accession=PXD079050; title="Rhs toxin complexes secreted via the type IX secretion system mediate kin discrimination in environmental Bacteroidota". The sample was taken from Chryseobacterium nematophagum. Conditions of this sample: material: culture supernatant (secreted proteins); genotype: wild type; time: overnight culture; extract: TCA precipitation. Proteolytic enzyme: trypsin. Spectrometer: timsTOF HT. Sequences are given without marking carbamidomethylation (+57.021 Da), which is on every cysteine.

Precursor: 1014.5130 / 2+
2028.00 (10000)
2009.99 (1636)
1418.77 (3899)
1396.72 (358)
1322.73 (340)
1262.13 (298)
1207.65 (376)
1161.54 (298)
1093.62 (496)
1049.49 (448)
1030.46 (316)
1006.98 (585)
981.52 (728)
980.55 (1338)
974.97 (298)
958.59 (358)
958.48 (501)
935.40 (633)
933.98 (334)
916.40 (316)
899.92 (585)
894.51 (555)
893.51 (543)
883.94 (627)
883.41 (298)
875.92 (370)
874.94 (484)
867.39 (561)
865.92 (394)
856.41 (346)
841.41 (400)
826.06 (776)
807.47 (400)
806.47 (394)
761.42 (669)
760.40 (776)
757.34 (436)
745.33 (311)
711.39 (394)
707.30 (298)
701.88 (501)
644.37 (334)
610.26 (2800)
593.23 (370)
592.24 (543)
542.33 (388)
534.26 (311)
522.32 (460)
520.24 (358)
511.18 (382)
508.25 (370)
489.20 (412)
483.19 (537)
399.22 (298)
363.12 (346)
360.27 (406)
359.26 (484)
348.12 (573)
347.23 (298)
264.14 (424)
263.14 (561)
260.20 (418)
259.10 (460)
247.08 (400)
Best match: YVMDTPNNLSSGNLYVLK
Probability: 99%
Organism: Chryseobacterium nematophagum
Measured neutral mass: 2027.011 Da
Peaks accounted for:
2028.00 (10000) (precursor)
2009.99 (1636) (n/a)
1418.77 (3899) (y13)
1396.72 (358) (n/a)
1322.73 (340) (n/a)
1262.13 (298) (n/a)
1207.65 (376) (y11)
1161.54 (298) (n/a)
1093.62 (496) (y10)
1049.49 (448) (n/a)
1030.46 (316) (b9-H2O)
1006.98 (585) (n/a)
981.52 (728) (n/a)
980.55 (1338) (y9)
974.97 (298) (n/a)
958.59 (358) (n/a)
958.48 (501) (n/a)
935.40 (633) (b8)
933.98 (334) (n/a)
916.40 (316) (n/a)
899.92 (585) (n/a)
894.51 (555) (n/a)
893.51 (543) (y8)
883.94 (627) (n/a)
883.41 (298) (n/a)
875.92 (370) (n/a)
874.94 (484) (y16-NH3++)
867.39 (561) (n/a)
865.92 (394) (n/a)
856.41 (346) (n/a)
841.41 (400) (n/a)
826.06 (776) (n/a)
807.47 (400) (y7 isotope)
806.47 (394) (y7)
761.42 (669) (n/a)
760.40 (776) (y14++)
757.34 (436) (n/a)
745.33 (311) (n/a)
711.39 (394) (n/a)
707.30 (298) (b6)
701.88 (501) (n/a)
644.37 (334) (n/a)
610.26 (2800) (b5)
593.23 (370) (n/a)
592.24 (543) (b5-H2O)
542.33 (388) (n/a)
534.26 (311) (n/a)
522.32 (460) (y4)
520.24 (358) (n/a)
511.18 (382) (n/a)
508.25 (370) (n/a)
489.20 (412) (n/a)
483.19 (537) (n/a)
399.22 (298) (n/a)
363.12 (346) (n/a)
360.27 (406) (n/a)
359.26 (484) (y3)
348.12 (573) (int(MDT))
347.23 (298) (n/a)
264.14 (424) (n/a)
263.14 (561) (b2)
260.20 (418) (y2)
259.10 (460) (int(SGN))
247.08 (400) (n/a)